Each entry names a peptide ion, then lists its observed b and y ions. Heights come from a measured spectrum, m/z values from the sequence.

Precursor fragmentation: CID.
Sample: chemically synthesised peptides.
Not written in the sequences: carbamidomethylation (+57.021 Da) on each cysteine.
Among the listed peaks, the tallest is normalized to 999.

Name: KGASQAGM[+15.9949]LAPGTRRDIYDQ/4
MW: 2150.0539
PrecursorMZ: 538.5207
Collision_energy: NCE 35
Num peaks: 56
172.600 1 b4++
186.124 3 b2+
236.629 10 b5++
257.161 8 b3+
262.103 4 y2+
272.148 44 b6++
300.659 47 b7++
322.498 1 y7+++
344.193 14 b4+
374.176 188 b8++
375.188 20 y9+++
405.193 3 y6++
407.539 92 y10+++
425.167 9 y3+
431.218 297 y11+++
448.235 5 b14+++
466.237 312 b10++
468.913 37 y12+++
472.251 90 b5+
483.244 14 y7++
500.268 5 b15+++
514.763 6 b11++
517.924 63 y13+++
533.767 1 y8++
536.931 1 y14+++
543.274 25 b12++
543.289 25 b6+
560.611 37 y15+++
562.278 13 y9++
576.305 6 b17+++
593.798 3 b13++
600.310 104 b7+
603.297 28 y16+++
610.805 999 y10++
630.660 17 b18+++
632.307 23 y17+++
646.323 251 y11++
655.986 4 y18+++
669.002 153 b19+++
671.848 5 b14++
674.994 55 y19+++
702.865 672 y12++
747.345 87 b8+
776.383 246 y13++
804.894 83 y14++
807.412 2 b16++
809.379 1 y6+
840.412 28 y15++
860.429 35 b9+
904.441 3 y16++
931.467 22 b10+
945.486 2 b18++
965.480 1 y7+
1066.528 1 y8+
1186.589 1 b13+
1220.602 1 y10+

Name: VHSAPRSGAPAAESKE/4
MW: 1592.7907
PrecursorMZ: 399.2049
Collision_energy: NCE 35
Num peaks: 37
148.060 21 y1+
198.106 3 b4++
216.791 5 b6+++
246.619 54 y4++
246.632 54 b5++
264.809 1 b8+++
276.155 13 y2+
282.137 312 y5++
288.488 3 b9+++
320.839 412 b10+++
324.167 2 b3+
344.518 195 b11+++
363.187 183 y3+
366.182 29 y7++
368.188 338 y11+++
368.197 338 b12+++
368.198 338 b7++
411.211 46 b13+++
424.218 4 y13+++
432.228 772 b9++
440.221 5 b14+++
453.228 26 y14+++
480.754 25 b10++
482.920 77 b15+++
492.230 381 y4+
492.257 381 b5+
498.915 4 y15+++
516.273 999 b11++
551.778 240 y11++
551.791 240 b12++
563.267 232 y5+
600.304 2 y12++
616.313 32 b13++
634.304 27 y6+
659.829 17 b14++
679.339 2 y14++
731.357 2 y7+

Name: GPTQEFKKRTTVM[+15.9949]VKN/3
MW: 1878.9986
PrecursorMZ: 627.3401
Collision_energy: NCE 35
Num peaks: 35
254.133 5 y4++
256.129 14 b3+
261.156 26 y2+
354.191 3 y6++
360.224 12 y3+
384.188 10 b4+
404.715 5 y7++
458.748 5 b8++
507.260 29 y4+
513.230 40 b5+
536.799 78 b9++
546.813 68 y9++
587.322 29 b10++
606.328 872 y5+
637.846 12 b11++
660.299 16 b6+
684.395 70 y11++
687.380 48 b12++
707.376 11 y6+
748.916 70 y12++
760.898 294 b13++
788.394 37 b7+
808.423 20 y7+
810.432 999 b14++
812.946 76 y13++
863.469 91 y14++
874.480 365 b15++
911.996 3 y15++
916.489 12 b8+
964.524 3 y8+
1072.590 3 b9+
1092.619 2 y9+
1274.685 1 b11+
1367.783 1 y11+
1373.754 1 b12+

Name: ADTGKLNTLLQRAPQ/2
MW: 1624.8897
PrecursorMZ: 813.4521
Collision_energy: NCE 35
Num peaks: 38
244.129 85 y2+
288.119 8 b3+
315.166 43 y3+
345.140 15 b4+
401.209 11 b8++
413.251 5 y7++
471.267 223 y4+
473.235 53 b5+
514.293 22 b10++
520.796 1 y9++
577.338 10 y10++
578.322 12 b11++
586.320 134 b6+
599.326 300 y5+
641.385 60 y11++
656.373 86 b12++
669.896 85 y12++
691.891 475 b13++
700.362 75 b7+
712.410 411 y6+
720.420 999 y13++
740.418 213 b14++
777.934 21 y14++
801.410 34 b8+
825.494 168 y7+
914.494 101 b9+
926.542 199 y8+
1027.578 119 b10+
1040.585 426 y9+
1153.669 365 y10+
1155.637 120 b11+
1281.764 11 y11+
1311.738 80 b12+
1338.785 16 y12+
1382.775 327 b13+
1439.833 2 y13+
1479.828 6 b14+
1554.860 1 y14+

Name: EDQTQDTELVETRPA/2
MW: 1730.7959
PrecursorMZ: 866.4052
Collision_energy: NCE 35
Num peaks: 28
343.209 104 y3+
373.135 13 b3+
393.229 2 y7++
444.257 194 y4+
474.183 19 b4+
508.275 2 y9++
573.299 999 y5+
602.242 46 b5+
672.367 255 y6+
680.341 8 y12++
717.269 45 b6+
744.370 45 y13++
773.355 241 b13++
785.452 174 y7+
818.316 40 b7+
821.881 22 b14++
914.494 92 y8+
947.359 54 b8+
1015.542 93 y9+
1060.443 112 b9+
1130.569 140 y10+
1159.511 480 b10+
1258.627 58 y11+
1288.554 102 b11+
1359.675 40 y12+
1389.602 87 b12+
1487.734 3 y13+
1545.703 169 b13+

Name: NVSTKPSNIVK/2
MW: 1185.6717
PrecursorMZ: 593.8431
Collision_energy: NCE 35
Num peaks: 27
214.119 236 b2+
246.181 98 y2+
301.151 87 b3+
314.177 47 b6++
329.200 61 y6++
359.265 78 y3+
393.248 60 y7++
402.198 112 b4+
414.714 57 b8++
443.771 73 y8++
471.256 164 b9++
473.308 93 y4+
487.287 819 y9++
520.790 90 b10++
530.293 193 b5+
536.822 166 y10++
560.340 116 y5+
627.346 5 b6+
657.393 999 y6+
714.378 27 b7+
785.488 255 y7+
828.421 119 b8+
886.536 263 y8+
941.505 195 b9+
973.568 758 y9+
1040.573 183 b10+
1072.636 4 y10+

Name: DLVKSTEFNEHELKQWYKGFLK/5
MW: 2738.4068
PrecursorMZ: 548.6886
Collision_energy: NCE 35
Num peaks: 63
198.132 4 y5+++
204.136 4 y3++
228.644 152 b4++
229.118 655 b2+
232.647 20 y4++
252.487 7 y6+++
260.197 13 y2+
272.160 9 b5++
296.694 13 y5++
322.684 19 b6++
328.187 94 b3+
357.199 15 y8+++
378.226 55 y6++
387.206 62 b7++
407.265 15 y3+
434.210 22 b11+++
456.282 107 b4+
460.740 25 b8++
464.287 59 y4+
471.266 29 y7++
477.225 24 b12+++
480.606 35 y11+++
517.761 142 b9++
526.293 999 y12+++
557.618 27 b14+++
569.307 150 y13+++
582.283 56 b10++
592.382 103 y5+
599.343 205 y9++
600.304 302 b15+++
644.361 231 b6+
650.812 247 b11++
662.330 41 b16+++
715.333 304 b12++
716.685 93 b17+++
720.406 89 y11++
755.445 131 y6+
759.383 69 b18+++
771.875 29 b13++
773.404 418 b7+
778.390 12 b19+++
788.935 79 y12++
804.750 99 y19+++
827.413 21 b20+++
835.923 8 b14++
837.773 33 y20+++
853.457 40 y13++
865.108 8 b21+++
875.467 5 y21+++
910.478 12 y14++
920.472 33 b8+
941.524 21 y7+
984.012 29 y15++
1034.515 6 b9+
1069.583 35 y8+
1074.523 3 b17++
1138.571 1 b18++
1163.558 6 b10+
1197.678 1 y9+
1256.155 1 y20++
1310.762 1 y10+
1312.697 1 y21++
1439.805 1 y11+

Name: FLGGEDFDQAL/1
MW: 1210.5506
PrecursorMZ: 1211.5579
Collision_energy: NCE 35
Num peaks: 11
504.245 91 b5+
593.293 49 y5+
619.272 197 b6+
708.320 15 y6+
766.341 145 b7+
881.368 459 b8+
894.384 156 y8+
951.405 359 y9+
1009.426 657 b9+
1064.490 40 y10+
1080.463 999 b10+

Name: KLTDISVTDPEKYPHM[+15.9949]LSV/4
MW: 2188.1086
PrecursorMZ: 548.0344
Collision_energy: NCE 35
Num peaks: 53
172.121 7 b3++
205.118 46 y2+
242.186 21 b2+
286.176 27 b5++
318.202 19 y3+
329.692 111 b6++
330.841 16 y8+++
343.234 33 b3+
350.178 16 y6++
379.226 63 b7++
406.206 112 y10+++
429.750 132 b8++
443.242 41 b12+++
444.548 52 y11+++
458.261 168 b4+
465.238 49 y4+
478.231 299 y12+++
487.264 170 b9++
495.758 99 y8++
497.596 105 b13+++
511.254 110 y13+++
535.790 191 b10++
560.279 34 y9++
571.345 291 b5+
575.633 29 b15+++
577.959 16 y15+++
600.311 133 b11++
602.297 38 y5+
608.805 439 y10++
616.301 44 y16+++
624.645 46 b16+++
649.984 44 y17+++
658.377 310 b6+
662.340 352 b17+++
664.359 118 b12++
666.319 356 y11++
699.349 97 y6+
716.842 999 y12++
745.891 52 b13++
757.445 550 b7+
766.377 265 y13++
794.417 16 b14++
809.893 201 y14++
858.493 25 b8+
862.413 21 y7+
866.435 31 y15++
936.464 2 b16++
973.520 49 b9+
974.472 25 y17++
990.508 2 y8+
1036.522 1 b18++
1070.573 1 b10+
1199.615 4 b11+

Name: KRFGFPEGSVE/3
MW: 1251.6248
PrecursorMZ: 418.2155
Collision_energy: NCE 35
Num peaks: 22
143.105 1 b2++
148.060 927 y1+
216.640 1 b3++
245.150 13 b4++
247.129 132 y2+
285.203 2 b2+
318.684 33 b5++
334.161 12 y3+
367.211 6 b6++
391.182 24 y4+
431.732 53 b7++
432.272 53 b3+
460.243 999 b8++
489.293 38 b4+
503.759 817 b9++
617.278 9 y6+
636.362 8 b5+
733.414 2 b6+
821.368 1 y8+
862.457 2 b7+
919.478 1 b8+
1006.510 1 b9+

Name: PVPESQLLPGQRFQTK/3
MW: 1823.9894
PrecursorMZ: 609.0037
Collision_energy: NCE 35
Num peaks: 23
197.128 28 b2+
248.160 1 y2+
376.219 1 y3+
404.227 1 y6++
423.224 1 b4+
432.738 1 y7++
481.264 7 y8++
510.256 1 b5+
523.287 1 y4+
537.806 10 y9++
638.314 1 b6+
658.378 3 y11++
679.389 1 y5+
701.894 17 y12++
751.398 2 b7+
766.415 6 y13++
789.425 1 b14++
807.447 1 y6+
814.941 999 y14++
839.949 2 b15++
961.521 4 y8+
961.535 4 b9+
1074.605 1 y9+

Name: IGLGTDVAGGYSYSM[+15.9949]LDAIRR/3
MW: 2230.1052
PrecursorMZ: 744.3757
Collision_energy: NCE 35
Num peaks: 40
258.174 30 y4++
284.197 32 b3+
315.688 11 y5++
331.220 6 y2+
341.218 41 b4+
372.230 9 y6++
442.266 24 b5+
444.304 27 y3+
489.263 11 y8++
515.341 79 y4+
557.293 57 b6+
570.795 26 y9++
614.311 56 y10++
630.368 17 y5+
656.361 62 b7+
695.843 25 y11++
724.354 98 y12++
727.398 129 b8+
752.864 150 y13++
784.420 16 b9+
788.383 518 y14++
837.917 410 y15++
841.441 15 b10+
890.488 10 y7+
895.431 480 y16++
945.954 390 y17++
974.465 999 y18++
977.520 16 y8+
1004.505 12 b11+
1029.004 21 b20++
1031.007 146 y19++
1059.518 335 y20++
1091.537 6 b12+
1140.583 5 y9+
1227.615 6 y10+
1254.600 9 b13+
1341.632 16 b14+
1390.678 2 y11+
1601.752 1 b16+
1716.779 8 b17+

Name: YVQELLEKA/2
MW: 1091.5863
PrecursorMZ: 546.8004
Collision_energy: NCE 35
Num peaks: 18
218.150 117 y2+
263.139 262 b2+
287.184 6 y5++
347.193 156 y3+
351.705 6 y6++
391.198 133 b3+
415.735 224 y7++
460.277 211 y4+
465.269 9 y8++
502.277 999 b8++
520.240 162 b4+
573.361 75 y5+
633.324 276 b5+
702.403 199 y6+
746.408 189 b6+
830.462 733 y7+
875.451 496 b7+
1003.546 28 b8+

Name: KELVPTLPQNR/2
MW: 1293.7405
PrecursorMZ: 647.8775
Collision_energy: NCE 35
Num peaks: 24
258.145 92 b2+
284.179 2 b5++
289.162 2 y2+
314.182 1 y5++
371.229 20 b3+
391.245 1 b7++
413.233 20 y7++
417.220 3 y3+
462.767 4 y8++
470.297 239 b4+
514.273 84 y4+
519.309 4 y9++
567.350 6 b5+
627.357 15 y5+
668.398 5 b6+
728.405 20 y6+
781.482 47 b7+
825.458 999 y7+
878.535 1 b8+
924.526 68 y8+
1006.593 4 b9+
1037.610 71 y9+
1120.636 7 b10+
1166.653 58 y10+